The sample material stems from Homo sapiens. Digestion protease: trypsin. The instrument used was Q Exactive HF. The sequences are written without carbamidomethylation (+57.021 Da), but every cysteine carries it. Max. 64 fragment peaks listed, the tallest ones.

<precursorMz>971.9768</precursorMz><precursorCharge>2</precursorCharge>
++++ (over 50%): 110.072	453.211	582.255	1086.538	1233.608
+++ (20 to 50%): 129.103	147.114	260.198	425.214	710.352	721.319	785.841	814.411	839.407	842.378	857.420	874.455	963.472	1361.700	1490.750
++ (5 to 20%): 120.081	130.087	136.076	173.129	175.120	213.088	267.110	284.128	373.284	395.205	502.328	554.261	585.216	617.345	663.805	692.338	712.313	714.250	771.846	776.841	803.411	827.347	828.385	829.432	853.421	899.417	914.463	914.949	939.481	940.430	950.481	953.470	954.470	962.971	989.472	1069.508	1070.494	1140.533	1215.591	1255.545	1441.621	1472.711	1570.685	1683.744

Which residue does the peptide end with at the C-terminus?
Lysine, i.e. K.

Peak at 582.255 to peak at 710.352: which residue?
A gap of 128.097 fits lysine (K), residue mass 128.095.

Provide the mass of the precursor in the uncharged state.
Result 1941.939 Da; calc: (m/z − 1.00728) × 2.

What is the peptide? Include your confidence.
DSLHEKFPDAGEDELLK
Estimated probability: 99%
Runners-up: none in contention

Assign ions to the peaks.
H immonium at 110.07, F immonium at 120.08, y1-H2O at 129.10, y1-NH3 at 130.09, y1 at 147.11, int(PD) at 213.09, y2 at 260.20, int(HE) at 267.11, int(PDA) at 284.13, y3 at 373.28, int(HEK) at 395.21, a4 at 425.21, b4 at 453.21, y4 at 502.33, a5 at 554.26, b5 at 582.26, int(PDAGED) at 585.22, b12++ at 663.81, b6-H2O at 692.34, b6 at 710.35, b13-H2O++ at 712.31, b13++ at 721.32, b14-H2O++ at 776.84, b14++ at 785.84, y7 at 803.41, y14++ at 814.41, b7-H2O at 839.41, b15++ at 842.38, b7 at 857.42, y8 at 874.46, y16++ at 914.46, b8 at 954.47, prec-H2O++ at 962.97, prec-NH3++ at 963.47, y9 at 989.47, b9 at 1069.51, y10 at 1086.54, b10 at 1140.53, y11-H2O at 1215.59, y11 at 1233.61, y12 at 1361.70, b13 at 1441.62, y13 at 1490.75, b14 at 1570.69, b15 at 1683.74